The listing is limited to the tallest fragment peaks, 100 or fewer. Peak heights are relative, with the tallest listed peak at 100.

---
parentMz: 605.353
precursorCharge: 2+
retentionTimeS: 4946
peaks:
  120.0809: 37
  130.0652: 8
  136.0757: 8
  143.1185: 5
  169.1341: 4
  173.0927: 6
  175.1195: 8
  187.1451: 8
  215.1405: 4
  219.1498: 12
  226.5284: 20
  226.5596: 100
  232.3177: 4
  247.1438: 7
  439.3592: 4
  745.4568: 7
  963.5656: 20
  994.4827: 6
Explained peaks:
y1	175.1195
y7	745.4568
y9	963.5656
b2	247.1438
a2	219.1498
immonium F	120.0809
Match: FVFASSIGILR, probability 90%
Chemical formula: C58H92N14O14 | Theoretical neutral mass: 1208.6917 Da | Explained intensity: 34% | Cleavages seen: 3 of 10 | Protein match: Carrier domain-containing protein (FOMPIDRAFT_1169721, S8F6C6) | Location: 843-853 | Precursor neutral mass: 1208.691 Da

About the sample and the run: The sample was obtained from Fomitopsis pinicola. Digest: trypsin. Mass spectrometer used: Orbitrap Exploris 480.